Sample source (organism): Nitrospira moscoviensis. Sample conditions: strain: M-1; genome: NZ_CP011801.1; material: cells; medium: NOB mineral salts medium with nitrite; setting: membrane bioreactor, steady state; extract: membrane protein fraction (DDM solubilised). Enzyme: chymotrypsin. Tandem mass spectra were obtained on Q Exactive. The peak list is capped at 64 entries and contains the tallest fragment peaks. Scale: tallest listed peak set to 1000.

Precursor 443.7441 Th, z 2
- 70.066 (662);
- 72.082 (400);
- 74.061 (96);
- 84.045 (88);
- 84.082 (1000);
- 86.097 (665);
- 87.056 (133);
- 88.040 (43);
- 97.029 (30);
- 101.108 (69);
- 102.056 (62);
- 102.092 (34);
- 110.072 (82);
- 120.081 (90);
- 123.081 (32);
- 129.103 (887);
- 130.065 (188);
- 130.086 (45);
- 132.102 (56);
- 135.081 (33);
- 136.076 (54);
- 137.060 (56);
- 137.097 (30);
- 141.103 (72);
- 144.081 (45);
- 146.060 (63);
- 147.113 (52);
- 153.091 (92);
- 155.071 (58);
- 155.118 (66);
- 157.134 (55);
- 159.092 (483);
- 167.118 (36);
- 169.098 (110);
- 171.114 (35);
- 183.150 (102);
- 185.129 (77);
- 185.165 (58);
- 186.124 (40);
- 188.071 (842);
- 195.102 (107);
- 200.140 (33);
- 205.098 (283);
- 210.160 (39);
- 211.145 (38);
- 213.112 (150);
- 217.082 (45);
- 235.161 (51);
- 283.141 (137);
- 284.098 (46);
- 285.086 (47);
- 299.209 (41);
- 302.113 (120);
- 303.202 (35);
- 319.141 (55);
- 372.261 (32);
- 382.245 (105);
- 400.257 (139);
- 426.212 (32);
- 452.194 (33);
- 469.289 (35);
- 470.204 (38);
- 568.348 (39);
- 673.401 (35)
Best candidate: KVATPANW
Estimated confidence: confident
Other candidates: none found
Modifications: none
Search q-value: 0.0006
Organism: Nitrospira moscoviensis
Precursor neutral mass: 885.474 Da
Fragment assignments: immonium P 70.066 | immonium V 72.082 | immonium T 74.061 | immonium K-NH3 84.082 | immonium N 87.056 | a1 101.108 | immonium W 159.092 | y1 205.098 | b2-H2O 210.160 | b2-NH3 211.145 | int. PAN 283.141 | b3 299.209 | y2-NH3 302.113 | y2 319.141 | a4 372.261 | b4-H2O 382.245 | b4 400.257 | y4-NH3 470.204 | b6 568.348